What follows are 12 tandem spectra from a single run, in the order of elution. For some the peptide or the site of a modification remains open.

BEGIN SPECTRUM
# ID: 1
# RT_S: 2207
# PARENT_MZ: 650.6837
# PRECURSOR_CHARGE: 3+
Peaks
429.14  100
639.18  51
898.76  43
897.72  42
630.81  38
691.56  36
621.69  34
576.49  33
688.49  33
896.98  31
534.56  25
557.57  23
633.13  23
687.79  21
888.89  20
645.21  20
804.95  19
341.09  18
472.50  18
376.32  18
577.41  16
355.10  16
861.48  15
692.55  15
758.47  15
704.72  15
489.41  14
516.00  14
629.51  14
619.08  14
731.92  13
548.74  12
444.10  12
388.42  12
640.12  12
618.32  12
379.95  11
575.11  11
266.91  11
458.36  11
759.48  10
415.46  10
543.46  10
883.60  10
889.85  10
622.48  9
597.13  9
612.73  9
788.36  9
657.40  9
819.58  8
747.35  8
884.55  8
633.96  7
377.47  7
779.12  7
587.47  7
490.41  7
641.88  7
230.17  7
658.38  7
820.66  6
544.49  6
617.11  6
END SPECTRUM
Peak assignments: 376.32: y1, 489.41: y2, 576.49: y3, 691.56: y4, 819.58: y5, 597.13: y10^2, 458.36: b2, 758.47: b4, 379.95: b4^2, 415.46: b5^2, 472.50: b7^2, 516.00: b8^2, 630.81: b10^2, 779.12: b13-H2O^2, 444.10: b6^2 or y11^3, 577.41: y3 13C, 692.55: y4 13C
Top candidate: [TMT6plex]-VEYHAGGSTQN[Deamidated]SIK[TMT6plex]
Match probability: 95%
Lower-ranked matches: [TMT6plex]-VEYHAGGSTQ[Deamidated]NSIK[TMT6plex], probability 5%
Too few site-determining ions to place the modification firmly.
Calculated monoisotopic mass: 1949.0260 Da
Bonds covered: 10 of 13
Protein: Adenosine kinase (ADK, P55263)
Organism: Homo sapiens

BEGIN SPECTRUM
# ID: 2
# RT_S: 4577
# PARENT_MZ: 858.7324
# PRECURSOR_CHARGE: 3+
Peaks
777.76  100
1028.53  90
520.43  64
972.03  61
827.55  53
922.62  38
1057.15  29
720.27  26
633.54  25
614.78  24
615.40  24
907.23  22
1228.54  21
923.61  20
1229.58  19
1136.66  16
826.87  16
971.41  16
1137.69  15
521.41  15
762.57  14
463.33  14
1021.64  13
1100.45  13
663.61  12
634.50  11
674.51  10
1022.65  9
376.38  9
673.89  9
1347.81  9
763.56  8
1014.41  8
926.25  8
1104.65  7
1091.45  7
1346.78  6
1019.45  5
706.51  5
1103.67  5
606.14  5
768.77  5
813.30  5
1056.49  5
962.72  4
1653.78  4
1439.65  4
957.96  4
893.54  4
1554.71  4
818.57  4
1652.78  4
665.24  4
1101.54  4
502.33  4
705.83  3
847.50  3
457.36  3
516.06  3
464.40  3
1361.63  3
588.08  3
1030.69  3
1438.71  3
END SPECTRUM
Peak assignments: 376.38: y1, 463.33: y2, 520.43: y3, 633.54: y4, 762.57: y5, 922.62: y6, 1021.64: y7, 1136.66: y8, 1346.78: y10, 673.89: y10^2, 1104.65: y18^2, 1228.54: b9, 614.78: b9^2, 663.61: b10^2, 1438.71: b11, 720.27: b11^2, 777.76: b12^2, 1652.78: b13, 826.87: b13^2, 907.23: b14^2, 1056.49: b17^2, 1100.45: b18^2, 971.41: b15^2 or a7, 464.40: y2 13C, 521.41: y3 13C, 634.50: y4 13C, 763.56: y5 13C, 923.61: y6 13C, 1022.65: y7 13C, 1229.58: b9 13C, 1653.78: b13 13C
Top candidate: [TMT6plex]-HT[Dehydrated]GC[Carbamidomethyl]C[Carbamidomethyl]GDNDPIDVC[Carbamidomethyl]EIGSK[TMT6plex]
Match probability: 30%
Lower-ranked matches: [TMT6plex]-HTGC[Carbamidomethyl]C[Carbamidomethyl]GD[Dehydrated]NDPIDVC[Carbamidomethyl]EIGSK[TMT6plex], probability 30%; [TMT6plex]-HTGC[Carbamidomethyl]C[Carbamidomethyl]GDND[Dehydrated]PIDVC[Carbamidomethyl]EIGSK[TMT6plex], probability 30%
Too few site-determining ions to place the modification firmly.
Protein: Inorganic pyrophosphatase (PPA1, Q15181)
Organism: Homo sapiens

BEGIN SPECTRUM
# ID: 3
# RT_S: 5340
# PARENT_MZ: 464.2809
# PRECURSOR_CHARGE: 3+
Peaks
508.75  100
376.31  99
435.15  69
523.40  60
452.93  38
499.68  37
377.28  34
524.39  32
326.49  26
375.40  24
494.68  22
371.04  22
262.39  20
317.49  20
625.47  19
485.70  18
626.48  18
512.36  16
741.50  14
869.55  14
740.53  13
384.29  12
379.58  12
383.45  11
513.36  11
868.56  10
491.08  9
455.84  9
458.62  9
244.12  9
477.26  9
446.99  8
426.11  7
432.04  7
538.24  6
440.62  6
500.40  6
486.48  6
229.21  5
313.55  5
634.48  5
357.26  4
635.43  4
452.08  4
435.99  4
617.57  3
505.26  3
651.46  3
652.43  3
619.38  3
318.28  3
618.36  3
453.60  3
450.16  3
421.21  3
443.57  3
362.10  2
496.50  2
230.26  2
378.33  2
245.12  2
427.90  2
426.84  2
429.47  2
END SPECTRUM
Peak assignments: 376.31: y1, 523.40: y2, 262.39: y2^2, 651.46: y3, 326.49: y3^2, 512.36: b4, 625.47: b5, 740.53: b6, 371.04: b6^2, 868.56: b7, 435.15: b7^2, 508.75: b8^2, 634.48: y3-NH3, 458.62: parent-H2O^3, 377.28: y1 13C
Top candidate: RILELDQFK[TMT6plex]
Match probability: 98%
Calculated monoisotopic mass: 1389.8183 Da
Bonds covered: 5 of 8
Protein: X-ray repair cross-complementing protein 6 (XRCC6, P12956)
Organism: Homo sapiens

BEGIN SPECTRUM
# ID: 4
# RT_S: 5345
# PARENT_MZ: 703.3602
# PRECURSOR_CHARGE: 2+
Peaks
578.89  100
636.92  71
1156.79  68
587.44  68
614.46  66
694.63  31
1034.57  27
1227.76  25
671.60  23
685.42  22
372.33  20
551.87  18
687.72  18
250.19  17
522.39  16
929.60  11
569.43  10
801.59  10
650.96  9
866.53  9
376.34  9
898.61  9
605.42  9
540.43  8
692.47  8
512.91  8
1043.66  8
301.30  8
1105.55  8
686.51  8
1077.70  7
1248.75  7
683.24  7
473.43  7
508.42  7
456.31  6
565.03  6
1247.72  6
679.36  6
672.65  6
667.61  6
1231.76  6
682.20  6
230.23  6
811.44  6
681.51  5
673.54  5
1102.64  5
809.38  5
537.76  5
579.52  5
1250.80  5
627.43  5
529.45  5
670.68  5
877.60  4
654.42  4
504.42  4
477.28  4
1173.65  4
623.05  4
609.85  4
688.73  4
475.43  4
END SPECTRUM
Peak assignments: 250.19: y2, 477.28: y4, 605.42: y5, 809.38: y7, 866.53: y8, 1034.57: y10, 1105.55: y11, 301.30: b1, 372.33: b2, 540.43: b4, 654.42: b6, 801.59: b7, 929.60: b8, 1043.66: b9, 1156.79: b10, 1227.76: b11, 587.44: y5-H2O, 522.39: b4-H2O, 579.52: b5-H2O, 569.43: a5, 694.63: parent-H2O^2
Top candidate: [TMT6plex]-AAPAGGFQNIAC[Carbamidomethyl]
Match probability: 99%
Calculated monoisotopic mass: 1404.7023 Da
Bonds covered: 10 of 11
Protein: tRNA (guanine-N(7)-)-methyltransferase (METTL1, Q9UBP6)
Organism: Homo sapiens

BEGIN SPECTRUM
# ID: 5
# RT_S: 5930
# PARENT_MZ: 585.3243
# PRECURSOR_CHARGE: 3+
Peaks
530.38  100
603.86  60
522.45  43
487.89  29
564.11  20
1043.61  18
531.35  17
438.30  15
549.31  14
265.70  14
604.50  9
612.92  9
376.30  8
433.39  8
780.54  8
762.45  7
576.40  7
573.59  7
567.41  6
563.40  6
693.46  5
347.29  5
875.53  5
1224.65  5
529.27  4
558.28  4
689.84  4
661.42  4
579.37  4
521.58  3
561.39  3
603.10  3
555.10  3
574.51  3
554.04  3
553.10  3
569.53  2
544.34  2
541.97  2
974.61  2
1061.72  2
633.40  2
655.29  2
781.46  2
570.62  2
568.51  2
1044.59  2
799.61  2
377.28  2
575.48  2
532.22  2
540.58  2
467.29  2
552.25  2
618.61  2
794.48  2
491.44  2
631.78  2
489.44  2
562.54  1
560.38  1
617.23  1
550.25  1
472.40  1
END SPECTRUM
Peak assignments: 376.30: y1, 433.39: y2, 530.38: y3, 265.70: y3^2, 693.46: y4, 347.29: y4^2, 780.54: y5, 561.39: y8^2, 633.40: b4, 875.53: b6, 438.30: b6^2, 974.61: b7, 1061.72: b8, 1224.65: b9, 612.92: b9^2, 661.42: b10^2, 689.84: b11^2, 544.34: b3-H2O, 1043.61: b8-H2O, 522.45: b8-H2O^2, 603.86: b9-H2O^2, 487.89: b7^2 or y7-H2O^2, 377.28: y1 13C, 781.46: y5 13C
Top candidate: [TMT6plex]-TC[Carbamidomethyl]AAQ[Deamidated]LVSYPGK[TMT6plex]
Match probability: 98%
Calculated monoisotopic mass: 1752.9486 Da
Bonds covered: 7 of 11
Protein: Nuclear cap-binding protein subunit 1 (NCBP1, Q09161)
Organism: Homo sapiens

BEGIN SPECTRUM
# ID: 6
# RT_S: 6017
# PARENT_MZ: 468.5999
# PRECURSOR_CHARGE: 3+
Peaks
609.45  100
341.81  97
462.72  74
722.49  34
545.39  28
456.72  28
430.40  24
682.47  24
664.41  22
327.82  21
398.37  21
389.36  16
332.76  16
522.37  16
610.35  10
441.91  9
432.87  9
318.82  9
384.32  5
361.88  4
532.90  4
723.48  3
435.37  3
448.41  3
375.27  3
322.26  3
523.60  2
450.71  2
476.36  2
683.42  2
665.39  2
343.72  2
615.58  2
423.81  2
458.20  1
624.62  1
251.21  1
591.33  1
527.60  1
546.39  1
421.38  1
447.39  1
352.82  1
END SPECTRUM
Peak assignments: 322.26: y2, 435.37: y3, 522.37: y4, 609.45: y5, 722.49: y6, 361.88: y6^2, 430.40: b2, 545.39: b3, 682.47: b4, 341.81: b4^2, 398.37: b5^2, 441.91: b6^2, 664.41: b4-H2O, 389.36: b5-H2O^2, 432.87: b6-H2O^2, 476.36: b7-H2O^2, 532.90: b8-H2O^2, 462.72: parent-H2O^3, 546.39: b3 13C, 610.35: y5 13C, 665.39: b4-H2O 13C, 683.42: b4 13C, 723.48: y6 13C
Top candidate: [TMT6plex]-LSN[Deamidated]HISSLFR
Match probability: 95%
Calculated monoisotopic mass: 1402.7772 Da
Bonds covered: 7 of 9
Protein: Glucose-6-phosphate 1-dehydrogenase (G6PD, P11413)
Organism: Homo sapiens

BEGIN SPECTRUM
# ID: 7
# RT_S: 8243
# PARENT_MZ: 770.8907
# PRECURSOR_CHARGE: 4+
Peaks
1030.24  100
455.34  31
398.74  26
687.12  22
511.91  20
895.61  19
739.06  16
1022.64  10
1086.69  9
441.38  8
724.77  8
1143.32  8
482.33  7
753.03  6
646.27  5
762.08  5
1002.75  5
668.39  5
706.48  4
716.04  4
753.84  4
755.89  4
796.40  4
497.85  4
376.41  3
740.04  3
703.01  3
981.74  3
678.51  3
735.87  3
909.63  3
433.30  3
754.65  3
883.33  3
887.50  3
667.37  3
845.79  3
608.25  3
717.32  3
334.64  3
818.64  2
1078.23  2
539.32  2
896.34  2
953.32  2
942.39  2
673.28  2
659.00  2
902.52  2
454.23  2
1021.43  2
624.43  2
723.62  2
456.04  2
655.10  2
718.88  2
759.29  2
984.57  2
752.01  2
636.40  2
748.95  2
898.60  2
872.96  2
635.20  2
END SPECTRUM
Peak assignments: 716.04: y13^2, 895.61: y16^2, 981.74: y18^2, 1030.24: y19^2, 687.12: y19^3, 1086.69: y20^2, 1143.32: y21^2, 482.33: b2, 668.39: b3, 796.40: b4, 398.74: b4^2, 909.63: b5, 455.34: b5^2, 1022.64: b6, 511.91: b6^2
Top candidate: [TMT6plex]-DHWQILPGDPFDNSSRPSQVVAETR
Match probability: 90%
Calculated monoisotopic mass: 3079.5315 Da
Bonds covered: 8 of 24
Protein: Elongation factor 2 (EEF2, P13639)
Organism: Homo sapiens

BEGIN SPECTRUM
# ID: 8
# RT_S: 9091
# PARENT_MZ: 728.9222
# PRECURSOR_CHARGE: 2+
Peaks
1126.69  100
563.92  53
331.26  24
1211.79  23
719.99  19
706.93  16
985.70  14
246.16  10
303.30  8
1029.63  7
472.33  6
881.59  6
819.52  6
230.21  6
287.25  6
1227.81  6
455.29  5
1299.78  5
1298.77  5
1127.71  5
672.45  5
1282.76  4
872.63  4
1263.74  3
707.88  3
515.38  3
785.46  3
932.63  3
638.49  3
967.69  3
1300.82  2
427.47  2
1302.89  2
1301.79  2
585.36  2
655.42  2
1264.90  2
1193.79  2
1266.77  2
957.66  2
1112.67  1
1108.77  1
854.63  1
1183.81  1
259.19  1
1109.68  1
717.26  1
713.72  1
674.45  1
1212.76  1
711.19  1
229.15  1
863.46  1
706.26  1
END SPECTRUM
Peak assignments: 246.16: y2, 472.33: y4, 585.36: y5, 672.45: y6, 819.52: y7, 932.63: y8, 1029.63: y9, 515.38: y9^2, 1126.69: y10, 563.92: y10^2, 331.26: b1, 638.49: b4, 785.46: b5, 872.63: b6, 985.70: b7, 1211.79: b9, 1282.76: b10, 455.29: y4-NH3, 655.42: y6-NH3, 967.69: b7-H2O, 1193.79: b9-H2O, 303.30: a1, 719.99: parent-H2O^2, 1127.71: y10 13C, 1212.76: b9 13C
Top candidate: [TMT6plex]-TPPLFSLPEAR
Match probability: 99%
Calculated monoisotopic mass: 1455.8289 Da
Bonds covered: 9 of 10
Protein: THO complex subunit 1 (THOC1, Q96FV9)
Organism: Homo sapiens

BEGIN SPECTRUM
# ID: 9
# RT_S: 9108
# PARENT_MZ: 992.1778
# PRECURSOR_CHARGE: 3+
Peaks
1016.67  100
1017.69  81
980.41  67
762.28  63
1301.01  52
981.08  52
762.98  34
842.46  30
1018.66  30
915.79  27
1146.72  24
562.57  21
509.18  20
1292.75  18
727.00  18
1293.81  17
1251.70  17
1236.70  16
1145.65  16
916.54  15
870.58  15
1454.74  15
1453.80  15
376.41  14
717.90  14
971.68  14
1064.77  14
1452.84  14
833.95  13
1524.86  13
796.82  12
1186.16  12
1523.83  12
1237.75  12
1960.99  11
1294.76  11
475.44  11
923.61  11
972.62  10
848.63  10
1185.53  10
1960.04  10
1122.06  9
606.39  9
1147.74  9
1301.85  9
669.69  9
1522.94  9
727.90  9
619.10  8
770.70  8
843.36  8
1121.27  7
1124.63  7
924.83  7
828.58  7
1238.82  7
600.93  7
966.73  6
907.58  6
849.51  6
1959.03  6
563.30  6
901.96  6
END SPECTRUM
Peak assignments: 376.41: y1, 475.44: y2, 606.39: y3, 848.63: y5, 1016.67: y7, 1145.65: y8, 1292.75: y9, 1452.84: y10, 1523.83: y11, 923.61: b6, 562.57: b8^2, 1236.70: b9, 619.10: b9^2, 669.69: b10^2, 1522.94: b12, 915.79: b14^2, 1959.03: b15, 980.41: b15^2, 1121.27: b18^2, 1185.53: b19^2, 966.73: a7, 762.28: b12^2 or y11^2, 849.51: y5 13C, 1017.69: y7 13C, 1237.75: b9 13C, 1293.81: y9 13C, 1453.80: y10 13C, 1524.86: y11 13C
Top candidate: [TMT6plex]-HEQLSVAEITNAC[Carbamidomethyl]FEPANQMVK[TMT6plex]
Match probability: 99%
Calculated monoisotopic mass: 2973.5094 Da
Bonds covered: 14 of 21

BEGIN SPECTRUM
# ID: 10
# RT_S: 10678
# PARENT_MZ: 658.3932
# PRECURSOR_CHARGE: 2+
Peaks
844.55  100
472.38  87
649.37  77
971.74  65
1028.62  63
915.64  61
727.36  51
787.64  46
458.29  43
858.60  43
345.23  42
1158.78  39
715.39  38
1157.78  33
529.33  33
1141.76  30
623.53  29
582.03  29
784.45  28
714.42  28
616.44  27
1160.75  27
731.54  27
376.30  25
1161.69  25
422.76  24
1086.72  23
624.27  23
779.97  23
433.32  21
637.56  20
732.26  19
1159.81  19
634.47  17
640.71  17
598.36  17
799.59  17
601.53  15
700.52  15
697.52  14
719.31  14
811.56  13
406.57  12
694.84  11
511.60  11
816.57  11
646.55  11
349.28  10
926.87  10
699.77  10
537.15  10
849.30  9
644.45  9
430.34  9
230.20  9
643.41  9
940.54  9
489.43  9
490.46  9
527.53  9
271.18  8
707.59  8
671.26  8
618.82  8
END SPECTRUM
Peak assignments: 472.38: y4, 601.53: y5, 700.52: y6, 787.64: y7, 858.60: y8, 971.74: y9, 345.23: b1, 458.29: b2, 529.33: b3, 616.44: b4, 715.39: b5, 844.55: b6, 915.64: b7, 1028.62: b8, 1141.76: b9, 271.18: y2-NH3, 598.36: b4-H2O, 697.52: b5-H2O, 430.34: a2, 649.37: parent-H2O^2
Top candidate: [TMT6plex]-DLASVQ[Deamidated]ALLR
Match probability: 99%
Calculated monoisotopic mass: 1314.7710 Da
Bonds covered: 9 of 9
Protein: Spectrin alpha chain, non-erythrocytic 1 (SPTAN1, Q13813)
Organism: Homo sapiens

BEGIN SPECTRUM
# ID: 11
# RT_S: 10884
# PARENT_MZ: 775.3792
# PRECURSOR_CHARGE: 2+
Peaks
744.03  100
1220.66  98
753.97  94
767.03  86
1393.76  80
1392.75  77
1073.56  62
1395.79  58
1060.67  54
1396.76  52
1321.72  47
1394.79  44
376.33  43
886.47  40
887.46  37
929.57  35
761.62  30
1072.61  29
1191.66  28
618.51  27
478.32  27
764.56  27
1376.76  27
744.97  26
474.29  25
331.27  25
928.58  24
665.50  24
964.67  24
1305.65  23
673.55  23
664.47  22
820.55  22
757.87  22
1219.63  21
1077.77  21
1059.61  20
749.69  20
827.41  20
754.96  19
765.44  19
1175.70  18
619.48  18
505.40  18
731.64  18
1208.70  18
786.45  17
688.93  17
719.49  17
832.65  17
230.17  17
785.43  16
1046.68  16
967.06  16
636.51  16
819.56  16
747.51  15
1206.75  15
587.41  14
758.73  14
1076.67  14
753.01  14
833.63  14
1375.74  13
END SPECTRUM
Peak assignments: 785.43: y6, 886.47: y7, 1072.61: y8, 1219.63: y9, 331.27: b1, 478.32: b2, 664.47: b3, 928.58: b5, 1059.61: b6, 1375.74: b9, 474.29: y4-NH3, 747.51: b4-H2O, 636.51: a3
Top candidate: [TMT6plex]-TFWTYMMNAR
Match probability: 99%
Calculated monoisotopic mass: 1548.7420 Da
Bonds covered: 7 of 9
Protein: DNA repair nuclease/redox regulator APEX1 (APEX1, P27695)
Organism: Homo sapiens

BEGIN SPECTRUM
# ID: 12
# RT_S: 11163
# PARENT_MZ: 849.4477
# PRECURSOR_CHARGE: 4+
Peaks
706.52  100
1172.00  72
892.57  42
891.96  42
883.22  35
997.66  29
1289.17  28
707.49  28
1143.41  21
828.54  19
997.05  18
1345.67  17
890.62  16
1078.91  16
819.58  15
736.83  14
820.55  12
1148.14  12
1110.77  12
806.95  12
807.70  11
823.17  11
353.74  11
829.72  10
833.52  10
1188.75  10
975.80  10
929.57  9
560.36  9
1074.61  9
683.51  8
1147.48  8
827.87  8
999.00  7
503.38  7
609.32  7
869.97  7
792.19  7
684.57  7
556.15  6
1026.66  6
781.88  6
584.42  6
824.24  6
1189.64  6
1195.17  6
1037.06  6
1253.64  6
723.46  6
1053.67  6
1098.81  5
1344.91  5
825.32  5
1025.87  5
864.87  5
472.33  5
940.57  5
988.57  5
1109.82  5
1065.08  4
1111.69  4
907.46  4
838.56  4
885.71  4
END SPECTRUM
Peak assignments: 472.33: y4, 609.32: y5, 706.52: y6, 353.74: y6^2, 819.58: y7, 890.62: y8, 1053.67: y9, 1110.77: y10, 806.95: y14^2, 736.83: y20^3, 823.17: y23^3, 584.42: b4, 683.51: b5, 929.57: b7, 1188.75: b10, 1344.91: b12, 792.19: b14^2, 891.96: b16^2, 940.57: b17^2, 997.05: b18^2, 1078.91: b19^2, 1143.41: b20^2, 1172.00: b21^2, 1345.67: b24^2, 1074.61: b29^3, 833.52: b15-H2O^2, 883.22: b16-H2O^2, 975.80: y17^2 or y27^3, 707.49: y6 13C, 1111.69: y10 13C, 1189.64: b10 13C
Top candidate: [TMT6plex]-TT[Dehydrated]GIVMDSGDGVTHTVPIYEGYALPHAILR
Match probability: 40%
Lower-ranked matches: [TMT6plex]-T[Dehydrated]TGIVMDSGDGVTHTVPIYEGYALPHAILR, probability 40%
Too few site-determining ions to place the modification firmly.

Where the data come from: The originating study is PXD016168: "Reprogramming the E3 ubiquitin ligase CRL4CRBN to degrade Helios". Sample source (organism): Homo sapiens. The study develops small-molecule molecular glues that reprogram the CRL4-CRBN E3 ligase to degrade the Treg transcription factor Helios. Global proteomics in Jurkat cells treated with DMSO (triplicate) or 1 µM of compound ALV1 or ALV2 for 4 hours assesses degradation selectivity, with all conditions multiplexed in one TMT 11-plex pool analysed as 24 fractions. Enzyme used for proteolysis: trypsin. The spectra come from Orbitrap Fusion Lumos, and fragmentation was by CID. Low-resolution MS/MS; allow 0.5 m/z on fragment masses.